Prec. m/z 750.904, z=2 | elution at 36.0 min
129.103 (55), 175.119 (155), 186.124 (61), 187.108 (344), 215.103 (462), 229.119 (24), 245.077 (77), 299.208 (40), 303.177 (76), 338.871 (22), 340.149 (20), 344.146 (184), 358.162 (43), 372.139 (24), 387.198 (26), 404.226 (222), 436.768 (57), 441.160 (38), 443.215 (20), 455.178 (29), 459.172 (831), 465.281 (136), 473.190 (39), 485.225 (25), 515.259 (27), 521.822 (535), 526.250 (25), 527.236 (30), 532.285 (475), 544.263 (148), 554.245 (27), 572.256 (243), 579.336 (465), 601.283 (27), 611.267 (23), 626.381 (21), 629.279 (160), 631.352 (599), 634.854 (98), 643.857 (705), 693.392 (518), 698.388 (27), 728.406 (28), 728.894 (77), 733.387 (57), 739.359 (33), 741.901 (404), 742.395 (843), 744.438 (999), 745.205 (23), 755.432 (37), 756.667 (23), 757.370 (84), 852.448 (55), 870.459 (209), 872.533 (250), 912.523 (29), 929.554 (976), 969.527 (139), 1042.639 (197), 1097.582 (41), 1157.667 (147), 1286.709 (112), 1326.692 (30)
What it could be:
  DVEDLGKLVQTQR | almost certain, 99%
Mods: none
Calculated mass: 1499.7944 Da
Matched intensity: 95%
Bond coverage: 12 of 12
Annotation: 175.119 = y1 | 186.124 = internal-GK | 187.108 = a2 | 215.103 = b2 | 229.119 = internal-VE | 245.077 = internal-ED | 299.208 = internal-LGK | 303.177 = y2 | 340.149 = internal-EDL-H2O | 344.146 = b3 | 358.162 = internal-EDL | 387.198 = y3-NH3 | 404.226 = y3 | 436.768 = y7++ | 441.160 = b4-H2O | 459.172 = b4 | 465.281 = y8++ | 515.259 = y4-NH3 | 521.822 = y9++ | 532.285 = y4 | 544.263 = a5 | 554.245 = b5-H2O | 572.256 = b5 | 579.336 = y10++ | 601.283 = a6 | 611.267 = b6-H2O | 629.279 = b6 | 631.352 = y5 | 634.854 = y11-H2O++ | 643.857 = y11++ | 693.392 = y12++ | 739.359 = b7-H2O | 741.901 = parent-H2O++ | 742.395 = parent-NH3++ | 744.438 = y6 | 757.370 = b7 | 852.448 = b8-H2O | 870.459 = b8 | 872.533 = y7 | 912.523 = y8-NH3 | 929.554 = y8 | 969.527 = b9 | 1042.639 = y9 | 1097.582 = b10 | 1157.667 = y10 | 1286.709 = y11 | 1326.692 = b12

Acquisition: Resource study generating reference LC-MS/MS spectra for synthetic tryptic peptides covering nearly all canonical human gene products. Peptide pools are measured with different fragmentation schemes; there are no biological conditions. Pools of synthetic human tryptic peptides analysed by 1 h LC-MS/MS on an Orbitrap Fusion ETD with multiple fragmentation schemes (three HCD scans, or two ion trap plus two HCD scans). Conditions of this sample: run type: standard. The spectra were recorded with HCD fragmentation. These are synthetic peptides, not a digest.